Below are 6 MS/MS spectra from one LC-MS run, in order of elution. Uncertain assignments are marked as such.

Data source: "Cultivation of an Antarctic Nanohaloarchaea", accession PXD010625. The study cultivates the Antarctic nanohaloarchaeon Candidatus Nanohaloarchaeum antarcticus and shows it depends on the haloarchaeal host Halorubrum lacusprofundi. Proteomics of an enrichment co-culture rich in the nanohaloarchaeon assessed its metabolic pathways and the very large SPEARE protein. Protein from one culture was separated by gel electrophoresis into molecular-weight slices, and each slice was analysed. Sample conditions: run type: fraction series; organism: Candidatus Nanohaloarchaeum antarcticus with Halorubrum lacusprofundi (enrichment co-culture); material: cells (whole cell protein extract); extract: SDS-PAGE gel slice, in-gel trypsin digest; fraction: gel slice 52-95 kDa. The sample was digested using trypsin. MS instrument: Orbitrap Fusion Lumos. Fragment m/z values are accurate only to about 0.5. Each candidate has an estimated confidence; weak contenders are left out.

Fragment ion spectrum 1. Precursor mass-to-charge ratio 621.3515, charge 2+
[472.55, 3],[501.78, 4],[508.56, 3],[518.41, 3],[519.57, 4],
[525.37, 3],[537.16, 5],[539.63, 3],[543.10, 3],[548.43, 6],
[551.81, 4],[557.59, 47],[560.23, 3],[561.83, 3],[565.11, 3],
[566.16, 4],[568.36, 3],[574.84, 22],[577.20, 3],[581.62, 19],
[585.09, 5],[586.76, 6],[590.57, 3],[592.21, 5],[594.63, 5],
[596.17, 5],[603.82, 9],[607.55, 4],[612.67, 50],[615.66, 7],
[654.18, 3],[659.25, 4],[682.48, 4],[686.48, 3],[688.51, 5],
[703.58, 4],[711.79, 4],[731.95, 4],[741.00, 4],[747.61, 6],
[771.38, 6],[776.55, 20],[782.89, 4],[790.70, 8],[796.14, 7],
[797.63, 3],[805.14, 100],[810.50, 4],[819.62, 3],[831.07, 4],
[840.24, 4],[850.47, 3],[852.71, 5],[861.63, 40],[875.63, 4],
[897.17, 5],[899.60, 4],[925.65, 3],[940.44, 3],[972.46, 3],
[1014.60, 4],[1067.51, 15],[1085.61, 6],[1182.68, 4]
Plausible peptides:
  RAVDVAVDVAAR (0.30)
Fragment assignments: 1014.60 [y10], 1085.61 [y11], 925.65 [b9], 1067.51 [b11], 612.67 [parent-18^2+]

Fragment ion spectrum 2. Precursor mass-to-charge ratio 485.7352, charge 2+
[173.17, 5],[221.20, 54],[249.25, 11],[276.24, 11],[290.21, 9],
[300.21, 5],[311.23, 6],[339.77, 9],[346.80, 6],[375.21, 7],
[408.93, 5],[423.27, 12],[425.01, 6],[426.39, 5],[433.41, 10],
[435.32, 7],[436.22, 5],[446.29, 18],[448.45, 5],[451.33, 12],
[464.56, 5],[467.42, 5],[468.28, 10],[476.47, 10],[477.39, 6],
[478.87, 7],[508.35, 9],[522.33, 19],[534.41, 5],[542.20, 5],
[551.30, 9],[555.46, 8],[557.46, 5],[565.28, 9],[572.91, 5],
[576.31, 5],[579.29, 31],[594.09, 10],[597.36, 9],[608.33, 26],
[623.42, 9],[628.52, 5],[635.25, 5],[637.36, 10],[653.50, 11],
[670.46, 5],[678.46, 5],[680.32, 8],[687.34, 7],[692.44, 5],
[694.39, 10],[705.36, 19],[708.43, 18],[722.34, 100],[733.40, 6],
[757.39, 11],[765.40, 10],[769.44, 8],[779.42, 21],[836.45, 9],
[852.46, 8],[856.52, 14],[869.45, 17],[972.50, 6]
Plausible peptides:
  TFNGQFEK (0.95)
Explained intensity: 38%; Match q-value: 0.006; Order not shown by the fragments: E7-K8
Fragment assignments: 276.24 [y2], 423.27 [y3], 551.30 [y4], 608.33 [y5], 722.34 [y6], 869.45 [y7], 435.32 [y7^2+], 249.25 [b2], 705.36 [y6-17], 852.46 [y7-17], 678.46 [b6-17], 221.20 [a2]

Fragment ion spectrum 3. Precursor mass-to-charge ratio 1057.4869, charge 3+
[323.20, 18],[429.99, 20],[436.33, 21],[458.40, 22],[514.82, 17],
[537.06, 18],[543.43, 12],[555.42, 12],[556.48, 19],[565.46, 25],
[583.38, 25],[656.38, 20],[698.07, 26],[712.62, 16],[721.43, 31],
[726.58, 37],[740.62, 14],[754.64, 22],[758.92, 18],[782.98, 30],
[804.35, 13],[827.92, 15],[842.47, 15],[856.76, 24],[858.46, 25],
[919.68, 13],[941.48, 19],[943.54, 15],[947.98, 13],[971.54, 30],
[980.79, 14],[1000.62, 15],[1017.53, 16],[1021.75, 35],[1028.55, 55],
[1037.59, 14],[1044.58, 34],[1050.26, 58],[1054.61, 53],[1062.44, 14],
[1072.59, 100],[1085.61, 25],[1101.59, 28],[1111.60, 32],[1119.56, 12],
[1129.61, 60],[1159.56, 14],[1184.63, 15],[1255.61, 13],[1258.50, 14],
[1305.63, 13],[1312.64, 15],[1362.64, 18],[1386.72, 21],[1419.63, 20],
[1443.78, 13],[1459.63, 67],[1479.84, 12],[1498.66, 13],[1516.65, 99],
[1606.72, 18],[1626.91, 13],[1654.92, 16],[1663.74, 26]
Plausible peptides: unassigned

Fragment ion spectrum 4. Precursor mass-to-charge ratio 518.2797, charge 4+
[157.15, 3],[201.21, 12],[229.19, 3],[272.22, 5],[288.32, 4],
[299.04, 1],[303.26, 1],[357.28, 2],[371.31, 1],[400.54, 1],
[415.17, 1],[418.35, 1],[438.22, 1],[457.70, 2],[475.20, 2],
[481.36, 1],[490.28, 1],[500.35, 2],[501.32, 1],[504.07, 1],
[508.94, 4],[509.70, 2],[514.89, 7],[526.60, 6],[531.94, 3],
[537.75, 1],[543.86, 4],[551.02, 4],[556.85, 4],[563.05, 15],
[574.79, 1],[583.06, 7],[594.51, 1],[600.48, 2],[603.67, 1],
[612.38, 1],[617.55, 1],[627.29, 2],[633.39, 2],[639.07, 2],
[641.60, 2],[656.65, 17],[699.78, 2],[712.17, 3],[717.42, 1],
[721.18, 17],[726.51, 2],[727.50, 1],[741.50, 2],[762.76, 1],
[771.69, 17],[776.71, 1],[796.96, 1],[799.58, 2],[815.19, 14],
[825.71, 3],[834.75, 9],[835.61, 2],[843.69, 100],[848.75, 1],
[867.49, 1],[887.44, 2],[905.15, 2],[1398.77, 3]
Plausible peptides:
  GVDIGSTEFLHDRLLELR (0.98)
Explained intensity: 70%; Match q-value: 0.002; Order not shown by the fragments: G1-V2, H11-E16, L17-R18
Fragment assignments: 288.32 [y2], 526.60 [y8^2+], 583.06 [y9^2+], 656.65 [y10^2+], 721.18 [y11^2+], 771.69 [y12^2+], 514.89 [y12^3+], 815.19 [y13^2+], 543.86 [y13^3+], 843.69 [y14^2+], 563.05 [y14^3+], 639.07 [y16^3+], 272.22 [b3], 712.17 [y11-18^2+], 834.75 [y14-18^2+]

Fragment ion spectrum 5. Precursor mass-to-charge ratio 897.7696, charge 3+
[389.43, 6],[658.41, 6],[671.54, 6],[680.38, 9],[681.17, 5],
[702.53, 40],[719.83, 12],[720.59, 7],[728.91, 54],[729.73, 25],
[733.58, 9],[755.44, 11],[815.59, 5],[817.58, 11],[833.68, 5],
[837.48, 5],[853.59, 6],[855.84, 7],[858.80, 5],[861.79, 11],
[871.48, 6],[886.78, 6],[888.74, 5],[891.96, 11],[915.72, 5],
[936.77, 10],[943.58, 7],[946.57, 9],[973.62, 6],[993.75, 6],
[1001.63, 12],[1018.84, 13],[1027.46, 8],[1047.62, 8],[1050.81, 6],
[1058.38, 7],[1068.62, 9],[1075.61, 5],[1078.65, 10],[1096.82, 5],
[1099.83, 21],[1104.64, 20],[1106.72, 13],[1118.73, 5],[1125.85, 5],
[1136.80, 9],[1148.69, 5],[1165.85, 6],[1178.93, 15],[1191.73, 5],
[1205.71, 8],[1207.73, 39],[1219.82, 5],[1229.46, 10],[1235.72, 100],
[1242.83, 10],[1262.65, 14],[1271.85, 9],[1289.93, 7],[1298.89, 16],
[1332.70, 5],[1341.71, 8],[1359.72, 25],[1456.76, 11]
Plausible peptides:
  SFWGVRPLYEPPGTGTEDPTDITR (0.99)
Explained intensity: 57%; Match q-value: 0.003; Order not shown by the fragments: S1-F2, W3-V5, P7-L8, P19-D21, I22-R24
Fragment assignments: 389.43 [y3], 702.53 [y6], 817.58 [y7], 946.57 [y8], 1047.62 [y9], 1104.64 [y10], 1205.71 [y11], 1262.65 [y12], 1359.72 [y13], 680.38 [y13^2+], 1456.76 [y14], 728.91 [y14^2+], 1058.38 [y19^2+], 1229.46 [y22^2+], 733.58 [b6], 943.58 [b8], 1106.72 [b9], 1235.72 [b10], 1332.70 [b11], 1341.71 [y13-18], 671.54 [y13-18^2+], 1078.65 [a9], 1207.73 [a10], 891.96 [parent-18^3+]

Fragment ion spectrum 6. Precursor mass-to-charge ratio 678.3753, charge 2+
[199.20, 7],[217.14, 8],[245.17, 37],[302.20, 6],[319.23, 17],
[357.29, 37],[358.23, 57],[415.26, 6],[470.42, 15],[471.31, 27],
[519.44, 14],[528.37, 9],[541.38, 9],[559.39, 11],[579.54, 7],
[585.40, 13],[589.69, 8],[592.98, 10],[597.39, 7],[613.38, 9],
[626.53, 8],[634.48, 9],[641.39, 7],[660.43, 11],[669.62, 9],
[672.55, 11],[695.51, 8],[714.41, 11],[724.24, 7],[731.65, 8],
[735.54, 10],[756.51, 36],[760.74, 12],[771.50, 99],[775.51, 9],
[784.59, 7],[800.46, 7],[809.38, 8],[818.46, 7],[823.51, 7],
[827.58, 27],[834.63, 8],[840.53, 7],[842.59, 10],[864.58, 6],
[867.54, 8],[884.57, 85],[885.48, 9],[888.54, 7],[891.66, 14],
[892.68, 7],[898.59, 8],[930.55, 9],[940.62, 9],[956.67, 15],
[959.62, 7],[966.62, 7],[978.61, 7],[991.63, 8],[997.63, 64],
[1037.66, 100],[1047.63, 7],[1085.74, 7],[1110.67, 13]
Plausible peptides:
  DEILLGEDLPLK selected as M+1 (0.90)
Explained intensity: 47%; Order not shown by the fragments: D1-E2, P10-K12
Fragment assignments: 357.29 [y3], 470.42 [y4], 585.40 [y5], 714.41 [y6], 771.50 [y7], 884.57 [y8], 997.63 [y9], 1110.67 [y10], 245.17 [b2], 358.23 [b3], 471.31 [b4], 641.39 [b6], 885.48 [b8], 217.14 [a2], 613.38 [a6], 867.54 [y8-17 or b8-18]